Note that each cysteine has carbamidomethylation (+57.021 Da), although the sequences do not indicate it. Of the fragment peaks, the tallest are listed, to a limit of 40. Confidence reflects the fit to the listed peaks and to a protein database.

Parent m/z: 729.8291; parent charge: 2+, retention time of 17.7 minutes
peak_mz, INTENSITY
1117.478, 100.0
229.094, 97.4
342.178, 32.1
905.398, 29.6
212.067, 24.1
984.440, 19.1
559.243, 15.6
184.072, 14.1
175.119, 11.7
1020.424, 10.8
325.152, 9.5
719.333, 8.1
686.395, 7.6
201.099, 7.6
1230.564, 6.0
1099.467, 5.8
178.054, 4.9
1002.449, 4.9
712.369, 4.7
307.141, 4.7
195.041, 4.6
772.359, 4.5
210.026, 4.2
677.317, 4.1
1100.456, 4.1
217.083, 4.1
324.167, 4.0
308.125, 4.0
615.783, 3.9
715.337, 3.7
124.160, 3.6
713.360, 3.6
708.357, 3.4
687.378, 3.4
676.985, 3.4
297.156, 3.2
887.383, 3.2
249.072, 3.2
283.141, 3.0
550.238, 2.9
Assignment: NNLPDGENRVTDD (very strong)
Modified residues: none; Chemical formula: C57H91N19O26; Calculated mass: 1457.6383 Da; Mass error: +3.7 ppm; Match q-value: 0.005; Protein: Urea ABC transporter, urea binding protein UrtA (urtA, A0A0S4KYR4); Protein positions: 340-352; Neutral mass: 1457.644 Da
Peak labels:
* 201.099 = a2
* 212.067 = b2-NH3
* 217.083 = int TD
* 229.094 = b2
* 249.072 = y2
* 324.167 = b3-H2O
* 325.152 = b3-NH3
* 342.178 = b3
* 550.238 = y10-H2O(2+)
* 559.243 = y10(2+)
* 615.783 = y11(2+)
* 719.333 = y6
* 887.383 = y8-H2O
* 905.398 = y8
* 1020.424 = y9
* 1099.467 = y10-H2O
* 1100.456 = y10-NH3
* 1117.478 = y10
* 1230.564 = y11

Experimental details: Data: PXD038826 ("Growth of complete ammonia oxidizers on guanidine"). The sample was sourced from Candidatus Nitrospira inopinata. The proteins underwent trypsin digestion. MS2 spectra: HCD, acquired on Q Exactive HF.